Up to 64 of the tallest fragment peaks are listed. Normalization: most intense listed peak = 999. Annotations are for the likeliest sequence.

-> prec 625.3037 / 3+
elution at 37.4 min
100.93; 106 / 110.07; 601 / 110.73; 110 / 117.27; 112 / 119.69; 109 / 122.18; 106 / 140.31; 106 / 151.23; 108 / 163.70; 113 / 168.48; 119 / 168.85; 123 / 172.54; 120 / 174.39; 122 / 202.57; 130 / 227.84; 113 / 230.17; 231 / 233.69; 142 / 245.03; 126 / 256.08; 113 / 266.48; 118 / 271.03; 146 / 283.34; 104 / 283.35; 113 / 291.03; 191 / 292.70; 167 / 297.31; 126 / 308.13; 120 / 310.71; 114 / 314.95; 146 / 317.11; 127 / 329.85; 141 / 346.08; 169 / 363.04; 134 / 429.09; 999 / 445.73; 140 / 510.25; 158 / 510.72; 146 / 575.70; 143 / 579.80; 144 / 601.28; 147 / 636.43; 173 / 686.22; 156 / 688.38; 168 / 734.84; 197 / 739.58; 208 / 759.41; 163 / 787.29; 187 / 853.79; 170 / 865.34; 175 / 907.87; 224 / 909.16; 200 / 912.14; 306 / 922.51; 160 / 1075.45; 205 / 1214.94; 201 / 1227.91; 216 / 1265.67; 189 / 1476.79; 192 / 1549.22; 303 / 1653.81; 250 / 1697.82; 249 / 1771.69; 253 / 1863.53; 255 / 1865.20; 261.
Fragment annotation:
* 110.07 = immonium H
* 230.17 = tag ion
* 688.38 = b4+
* 759.41 = b5+
* 865.34 = y7+
Possible peptides:
1) [TMT6plex]-QTTQAHLAC[Carbamidomethyl]NC[Carbamidomethyl]NAR - 60%
2) anything else - 40%
Neutral mass: 1872.889 Da

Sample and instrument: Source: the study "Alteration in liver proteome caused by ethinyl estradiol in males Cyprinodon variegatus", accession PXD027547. Organism(s): Cyprinodon variegatus. Conditions of this sample: run type: fraction series; material: liver; sex: male; TMT mix: 5 ethinyl estradiol 100 ng/L pools and 5 solvent control (DMSO) pools; time: 7 days exposure. The proteins had been digested by trypsin. Spectrometer: LTQ Orbitrap Elite.